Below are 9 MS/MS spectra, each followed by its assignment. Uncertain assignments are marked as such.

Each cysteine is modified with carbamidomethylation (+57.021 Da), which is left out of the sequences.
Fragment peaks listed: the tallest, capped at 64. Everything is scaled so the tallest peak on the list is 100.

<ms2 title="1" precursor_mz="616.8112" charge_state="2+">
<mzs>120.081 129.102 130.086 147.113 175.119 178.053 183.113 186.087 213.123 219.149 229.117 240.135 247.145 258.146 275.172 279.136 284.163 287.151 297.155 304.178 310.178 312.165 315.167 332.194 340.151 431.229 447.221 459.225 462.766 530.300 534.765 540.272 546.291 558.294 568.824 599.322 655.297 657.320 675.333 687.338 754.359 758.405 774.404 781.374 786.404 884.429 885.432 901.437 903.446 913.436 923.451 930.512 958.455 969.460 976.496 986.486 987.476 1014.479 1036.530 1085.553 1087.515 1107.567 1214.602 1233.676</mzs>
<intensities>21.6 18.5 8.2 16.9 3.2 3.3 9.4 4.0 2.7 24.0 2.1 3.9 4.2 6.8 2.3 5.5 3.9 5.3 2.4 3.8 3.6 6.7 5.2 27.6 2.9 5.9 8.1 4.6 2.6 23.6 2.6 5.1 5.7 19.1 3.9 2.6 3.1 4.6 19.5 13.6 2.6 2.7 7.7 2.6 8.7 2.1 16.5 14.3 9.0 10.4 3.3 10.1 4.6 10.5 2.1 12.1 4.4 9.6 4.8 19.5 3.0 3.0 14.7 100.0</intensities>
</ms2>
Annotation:
1085.553: b10
901.437: y7-NH3
687.338: b7
1014.479: y9-H2O
183.113: b2-H2O
786.404: b8
447.221: y3
258.146: b3
546.291: y4
315.167: b4
958.455: y8-NH3
240.135: b3-H2O
758.405: a8
534.765: b10-NH3++
297.155: b4-H2O
Peptide: TVGGKEDVIWE
Estimated confidence: 98%

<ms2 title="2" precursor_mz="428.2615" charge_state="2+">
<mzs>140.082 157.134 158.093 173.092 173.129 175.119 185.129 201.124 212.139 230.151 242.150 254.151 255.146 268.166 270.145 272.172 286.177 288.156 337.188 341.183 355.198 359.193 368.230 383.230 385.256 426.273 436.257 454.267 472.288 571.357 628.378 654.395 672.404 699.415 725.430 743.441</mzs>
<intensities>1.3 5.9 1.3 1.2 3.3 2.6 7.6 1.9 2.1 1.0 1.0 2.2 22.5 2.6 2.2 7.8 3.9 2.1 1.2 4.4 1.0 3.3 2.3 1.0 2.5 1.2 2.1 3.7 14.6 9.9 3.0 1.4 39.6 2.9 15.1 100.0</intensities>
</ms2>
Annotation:
255.146: y2-NH3
472.288: y4
272.172: y2
628.378: y5
175.119: y1
158.093: y1-NH3
Peptide: VQRLSPR
Estimated confidence: 65%

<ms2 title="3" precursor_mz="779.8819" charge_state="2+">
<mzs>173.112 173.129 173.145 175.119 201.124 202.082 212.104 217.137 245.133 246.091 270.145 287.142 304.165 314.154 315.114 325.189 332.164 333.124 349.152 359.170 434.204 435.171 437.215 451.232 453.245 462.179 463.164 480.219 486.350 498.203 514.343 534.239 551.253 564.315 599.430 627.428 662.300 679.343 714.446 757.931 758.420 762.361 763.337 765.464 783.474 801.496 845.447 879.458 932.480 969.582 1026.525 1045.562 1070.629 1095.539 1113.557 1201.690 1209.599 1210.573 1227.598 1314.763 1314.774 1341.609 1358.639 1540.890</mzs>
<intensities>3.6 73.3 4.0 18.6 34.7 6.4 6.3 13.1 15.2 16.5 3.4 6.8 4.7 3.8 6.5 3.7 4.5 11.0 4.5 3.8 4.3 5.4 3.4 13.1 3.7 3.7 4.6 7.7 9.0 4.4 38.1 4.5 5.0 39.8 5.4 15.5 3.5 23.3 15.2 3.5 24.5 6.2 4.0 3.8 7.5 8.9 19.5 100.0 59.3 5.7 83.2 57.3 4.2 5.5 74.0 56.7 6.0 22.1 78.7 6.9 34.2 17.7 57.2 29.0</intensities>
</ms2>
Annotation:
879.458: y7
1026.525: y8
1227.598: y10
1113.557: y9
173.129: a2
1358.639: y11
564.315: y4
201.124: b2
679.343: y5
1210.573: y10-NH3
175.119: y1
1341.609: y11-NH3
246.091: internal MN
245.133: internal IM
451.232: y3
217.137: internal IM-CO
333.124: internal MNS
315.114: internal MNS-H2O
202.082: internal NS
1209.599: y10-H2O
1095.539: y9-H2O
304.165: y2
349.152: internal NSF
332.164: b3
434.204: y3-NH3
314.154: b3-H2O
662.300: b6-H2O
Peptide: SIMNSFVTDIFER
Estimated confidence: 99%

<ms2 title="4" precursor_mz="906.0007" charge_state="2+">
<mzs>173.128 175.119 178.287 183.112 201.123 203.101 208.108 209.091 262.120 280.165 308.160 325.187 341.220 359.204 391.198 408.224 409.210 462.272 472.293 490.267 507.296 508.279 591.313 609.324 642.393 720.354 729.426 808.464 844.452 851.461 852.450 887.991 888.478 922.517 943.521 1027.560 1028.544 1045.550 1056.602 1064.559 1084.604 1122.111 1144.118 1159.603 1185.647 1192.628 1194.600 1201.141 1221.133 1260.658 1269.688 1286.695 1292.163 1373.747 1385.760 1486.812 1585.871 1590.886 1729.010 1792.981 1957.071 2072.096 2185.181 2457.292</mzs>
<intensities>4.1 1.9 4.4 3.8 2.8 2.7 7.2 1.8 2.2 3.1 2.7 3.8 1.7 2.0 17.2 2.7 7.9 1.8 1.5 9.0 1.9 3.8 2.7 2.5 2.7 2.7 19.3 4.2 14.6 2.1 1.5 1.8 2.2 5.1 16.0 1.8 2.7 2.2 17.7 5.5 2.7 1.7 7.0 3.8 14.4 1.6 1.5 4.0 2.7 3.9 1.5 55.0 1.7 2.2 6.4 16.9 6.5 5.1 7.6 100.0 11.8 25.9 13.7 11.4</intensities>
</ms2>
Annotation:
1286.695: y12
729.426: y7
1056.602: y10
1486.812: y14
943.521: y9
844.452: y8
1185.647: y11
409.210: b4-NH3
208.108: b2-H2O
1585.871: y15
1385.760: y13
1064.559: b10-H2O
1590.886: b15-H2O
173.128: internal VT-CO
183.112: internal VT-H2O
508.279: b5-NH3
325.187: b3
201.123: internal VT
203.101: y2
408.224: b4-H2O
642.393: y6
308.160: b3-NH3
609.324: b6-NH3
359.204: y3
507.296: b5-H2O
209.091: b2-NH3
472.293: y4
Peptide: QPVTVTELVDSGILRPS
Estimated confidence: 99%

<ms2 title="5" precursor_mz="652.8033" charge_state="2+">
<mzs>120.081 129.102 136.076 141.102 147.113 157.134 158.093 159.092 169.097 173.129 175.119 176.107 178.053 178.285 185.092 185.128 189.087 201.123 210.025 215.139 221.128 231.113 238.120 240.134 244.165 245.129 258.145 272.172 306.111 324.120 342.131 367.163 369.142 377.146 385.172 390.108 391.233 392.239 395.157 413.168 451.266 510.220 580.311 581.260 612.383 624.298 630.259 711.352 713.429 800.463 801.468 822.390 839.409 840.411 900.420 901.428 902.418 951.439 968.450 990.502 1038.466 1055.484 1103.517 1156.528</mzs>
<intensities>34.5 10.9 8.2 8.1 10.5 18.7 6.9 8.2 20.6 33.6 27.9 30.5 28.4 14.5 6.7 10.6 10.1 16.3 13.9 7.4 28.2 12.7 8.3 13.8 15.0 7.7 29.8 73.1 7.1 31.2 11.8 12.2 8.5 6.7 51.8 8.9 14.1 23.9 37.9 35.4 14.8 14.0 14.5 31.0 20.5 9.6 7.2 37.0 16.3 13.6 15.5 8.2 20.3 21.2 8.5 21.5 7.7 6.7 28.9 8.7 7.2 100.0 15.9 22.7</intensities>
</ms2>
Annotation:
1055.484: y8
711.352: y5
120.081: imm F
968.450: y7
221.128: a2
175.119: y1
1156.528: y9
840.411: y6 iso1
839.409: y6
451.266: y3
580.311: y4
231.113: b2-H2O
136.076: imm Y
822.390: y6-NH3
1038.466: y8-NH3
158.093: y1-NH3
Peptide: FTSEQMEYIR isolated at M+1
Estimated confidence: 99%

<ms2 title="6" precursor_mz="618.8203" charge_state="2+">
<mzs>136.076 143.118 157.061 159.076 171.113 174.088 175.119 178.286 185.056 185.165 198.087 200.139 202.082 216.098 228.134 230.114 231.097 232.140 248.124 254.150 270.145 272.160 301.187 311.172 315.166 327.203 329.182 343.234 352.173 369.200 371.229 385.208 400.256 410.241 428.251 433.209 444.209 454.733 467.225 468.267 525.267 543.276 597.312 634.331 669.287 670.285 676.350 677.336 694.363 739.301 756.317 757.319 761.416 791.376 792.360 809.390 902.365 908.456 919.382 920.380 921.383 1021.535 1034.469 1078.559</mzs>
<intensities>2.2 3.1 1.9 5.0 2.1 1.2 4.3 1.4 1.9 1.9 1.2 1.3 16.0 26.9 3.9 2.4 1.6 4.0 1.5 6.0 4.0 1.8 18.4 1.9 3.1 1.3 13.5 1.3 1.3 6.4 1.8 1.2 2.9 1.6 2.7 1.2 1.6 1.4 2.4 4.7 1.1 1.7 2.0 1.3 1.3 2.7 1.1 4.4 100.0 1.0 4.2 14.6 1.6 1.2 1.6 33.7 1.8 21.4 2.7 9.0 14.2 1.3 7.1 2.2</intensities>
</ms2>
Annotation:
694.363: y6
809.390: y7
216.098: b3
908.456: y8
301.187: a4
329.182: b4
369.200: y3
159.076: b2
468.267: y4
677.336: y6-NH3
175.119: y1
232.140: y2
228.134: internal GGL
143.118: internal GL-CO
400.256: a5
428.251: b5
1078.559: y10
171.113: internal GL
597.312: y5
311.172: b4-H2O
543.276: b6
410.241: b5-H2O
792.360: y7-NH3
454.733: y8++
327.203: internal GGLV
1021.535: y9
352.173: y3-NH3
198.087: b3-H2O
791.376: y7-H2O
385.208: internal GLVD
525.267: b6-H2O
676.350: y6-H2O
Peptide: TGGLVDPEVHGR
Estimated confidence: 99%

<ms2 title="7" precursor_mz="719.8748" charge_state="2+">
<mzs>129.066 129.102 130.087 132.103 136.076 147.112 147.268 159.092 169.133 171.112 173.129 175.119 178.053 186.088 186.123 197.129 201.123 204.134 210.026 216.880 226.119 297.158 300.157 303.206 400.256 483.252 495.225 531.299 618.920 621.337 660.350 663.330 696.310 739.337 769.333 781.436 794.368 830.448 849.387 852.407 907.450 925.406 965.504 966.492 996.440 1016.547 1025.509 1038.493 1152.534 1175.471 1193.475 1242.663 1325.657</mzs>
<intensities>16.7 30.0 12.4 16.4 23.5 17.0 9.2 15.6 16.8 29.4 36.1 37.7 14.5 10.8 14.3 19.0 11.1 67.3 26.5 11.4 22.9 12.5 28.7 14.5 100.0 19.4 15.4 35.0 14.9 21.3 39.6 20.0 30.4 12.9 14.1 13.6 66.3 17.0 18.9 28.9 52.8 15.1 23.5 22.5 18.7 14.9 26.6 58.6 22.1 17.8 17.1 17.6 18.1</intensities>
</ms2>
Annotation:
400.256: y4
204.134: y2
794.368: b7
1038.493: b9
907.450: b8
531.299: y5
129.102: y1-H2O
171.112: b2
300.157: b3
1025.509: y9
147.112: y1
303.206: y3
186.123: y2-H2O
781.436: y7
130.087: y1-NH3
Peptide: IGELDEHLMPVGK isolated at M+1
Estimated confidence: 99%

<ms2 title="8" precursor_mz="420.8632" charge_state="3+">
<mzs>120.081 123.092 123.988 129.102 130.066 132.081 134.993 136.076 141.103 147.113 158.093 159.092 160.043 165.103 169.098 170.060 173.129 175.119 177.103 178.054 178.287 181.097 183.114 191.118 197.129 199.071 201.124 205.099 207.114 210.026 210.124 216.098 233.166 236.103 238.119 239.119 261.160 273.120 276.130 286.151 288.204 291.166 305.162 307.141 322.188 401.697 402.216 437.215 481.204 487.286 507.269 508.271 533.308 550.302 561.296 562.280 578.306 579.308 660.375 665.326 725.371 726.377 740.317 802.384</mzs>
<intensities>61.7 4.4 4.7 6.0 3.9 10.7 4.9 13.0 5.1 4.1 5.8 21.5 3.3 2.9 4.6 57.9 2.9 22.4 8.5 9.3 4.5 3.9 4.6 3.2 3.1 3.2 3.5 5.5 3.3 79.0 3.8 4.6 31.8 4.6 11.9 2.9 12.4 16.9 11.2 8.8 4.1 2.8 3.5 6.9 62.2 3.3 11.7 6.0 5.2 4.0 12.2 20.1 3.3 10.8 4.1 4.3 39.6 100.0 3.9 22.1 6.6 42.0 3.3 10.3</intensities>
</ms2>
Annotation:
322.188: y2
120.081: imm F
175.119: y1
665.326: y5
159.092: imm W
273.120: internal GNT
550.302: y4
802.384: y6
437.215: y3
158.093: y1-NH3
481.204: internal HDLD
305.162: y2-NH3
401.697: y6++
Peptide: WGNTHDLDFR
Estimated confidence: 99%

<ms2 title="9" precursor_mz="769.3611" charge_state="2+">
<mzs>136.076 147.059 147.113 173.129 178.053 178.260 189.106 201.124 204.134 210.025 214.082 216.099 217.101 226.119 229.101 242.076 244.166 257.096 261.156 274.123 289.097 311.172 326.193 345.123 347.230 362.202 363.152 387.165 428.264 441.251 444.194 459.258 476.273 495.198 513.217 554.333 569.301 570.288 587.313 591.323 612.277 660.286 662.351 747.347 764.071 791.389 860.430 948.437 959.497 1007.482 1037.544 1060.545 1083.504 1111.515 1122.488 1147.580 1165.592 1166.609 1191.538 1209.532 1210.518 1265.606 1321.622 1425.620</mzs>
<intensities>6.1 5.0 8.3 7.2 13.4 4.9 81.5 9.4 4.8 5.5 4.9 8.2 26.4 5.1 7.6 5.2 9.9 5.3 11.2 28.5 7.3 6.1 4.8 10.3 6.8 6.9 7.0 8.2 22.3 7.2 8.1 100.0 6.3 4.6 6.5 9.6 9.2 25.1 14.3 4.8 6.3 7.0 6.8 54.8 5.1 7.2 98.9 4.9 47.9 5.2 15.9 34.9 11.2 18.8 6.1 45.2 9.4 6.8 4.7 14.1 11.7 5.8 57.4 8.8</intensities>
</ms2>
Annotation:
1209.532: y10
201.124: b2
147.113: y1
173.129: a2
791.389: y6
660.286: y11-H2O++
662.351: y5
347.230: y3
476.273: y4
311.172: b3-H2O
1122.488: y9
1007.482: y8
Peptide: ISQSDSEEWESLK
Estimated confidence: 90%

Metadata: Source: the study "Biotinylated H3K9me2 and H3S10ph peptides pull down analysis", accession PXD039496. Source species: Mus musculus. Proteins were digested with trypsin. The measurements were made on Orbitrap Fusion Lumos. Fragment m/z values are singly charged equivalents where a charge could be assigned, and as recorded otherwise.